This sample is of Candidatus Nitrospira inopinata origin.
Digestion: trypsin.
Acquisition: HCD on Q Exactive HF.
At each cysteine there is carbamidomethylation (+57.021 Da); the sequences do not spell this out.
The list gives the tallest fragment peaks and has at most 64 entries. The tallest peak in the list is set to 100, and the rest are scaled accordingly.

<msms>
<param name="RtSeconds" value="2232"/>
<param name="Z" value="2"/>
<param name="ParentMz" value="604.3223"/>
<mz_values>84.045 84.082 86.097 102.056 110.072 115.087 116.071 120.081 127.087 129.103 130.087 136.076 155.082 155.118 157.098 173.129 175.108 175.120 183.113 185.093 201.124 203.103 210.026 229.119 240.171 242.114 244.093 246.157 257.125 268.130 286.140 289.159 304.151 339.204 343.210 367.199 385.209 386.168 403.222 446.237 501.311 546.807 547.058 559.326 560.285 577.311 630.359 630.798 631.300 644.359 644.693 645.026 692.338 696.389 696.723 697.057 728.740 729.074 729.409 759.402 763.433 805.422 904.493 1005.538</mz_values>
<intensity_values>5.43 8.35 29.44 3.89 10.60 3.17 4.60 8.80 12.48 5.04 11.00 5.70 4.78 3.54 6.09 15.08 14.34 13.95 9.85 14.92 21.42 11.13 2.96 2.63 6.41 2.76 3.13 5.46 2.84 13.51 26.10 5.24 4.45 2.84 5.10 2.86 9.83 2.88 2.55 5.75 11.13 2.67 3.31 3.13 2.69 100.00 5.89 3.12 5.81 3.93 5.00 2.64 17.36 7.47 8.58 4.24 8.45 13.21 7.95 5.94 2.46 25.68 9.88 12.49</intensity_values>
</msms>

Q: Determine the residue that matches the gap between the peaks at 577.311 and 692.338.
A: Peak-to-peak difference 115.027; matches aspartate (D), residue mass 115.027.

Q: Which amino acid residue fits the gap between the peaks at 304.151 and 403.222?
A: The spacing of 99.071 matches valine (V), whose residue mass is 99.068.

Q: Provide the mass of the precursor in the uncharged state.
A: The calculation (m/z − 1.00728) × 2 returns 1206.630 Da.

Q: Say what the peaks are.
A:
  175.12 y1
  577.31 y5
  289.16 y5²⁺
  692.34 y6
  805.42 y7
  904.49 y8
  1005.54 y9
  203.10 b2
  304.15 b3
  403.22 b4
  560.29 y5-NH3
  185.09 b2-H2O
  286.14 b3-H2O
  385.21 b4-H2O
  175.11 a2
  173.13 int TV-CO
  183.11 int TV-H2O
  201.12 int TV
  229.12 int ID
  86.10 immonium L/I
  120.08 immonium F

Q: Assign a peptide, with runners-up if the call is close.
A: TTTVIDPFTGR
Assignment confidence: 99%

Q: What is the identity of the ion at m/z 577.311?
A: Ion y5 is the peak at m/z 577.311: the last 5 residues (PFTGR), charge 1+.